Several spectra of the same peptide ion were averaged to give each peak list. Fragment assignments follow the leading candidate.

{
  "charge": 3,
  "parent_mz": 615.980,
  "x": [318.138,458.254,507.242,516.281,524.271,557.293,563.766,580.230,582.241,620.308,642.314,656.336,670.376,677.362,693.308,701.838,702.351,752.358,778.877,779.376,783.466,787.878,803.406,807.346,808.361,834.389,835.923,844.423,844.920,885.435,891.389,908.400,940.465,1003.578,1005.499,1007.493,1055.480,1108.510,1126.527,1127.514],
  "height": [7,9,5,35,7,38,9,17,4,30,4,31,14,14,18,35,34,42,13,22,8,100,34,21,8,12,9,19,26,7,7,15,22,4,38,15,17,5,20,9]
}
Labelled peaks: {"y6": 656.336, "y7 +F": 803.406, "y8 +H": 940.465, "y9 +D": 1055.480, "y10 +A": 1126.527, "y10 2+": 563.766, "y11 2+ +I": 620.308, "y12 2+ +Y": 701.838, "y13 2+ +T": 752.358, "y14 2+ +A": 787.878, "y15 2+ +I": 844.423, "y10-H2O": 1108.510, "y14-H2O 2+": 778.877, "y14-NH3 2+": 779.376, "y12 2+ isotope": 702.351, "y15 2+ isotope": 844.920, "y10 isotope": 1127.514}
Assignment: SAIATYIADHFSGLHSR (firm, 99%)
Mods: none; Explained intensity: 60%; Bond coverage: 10 of 16

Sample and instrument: Sample source (organism): Zea mays. Precursors were fragmented using CID.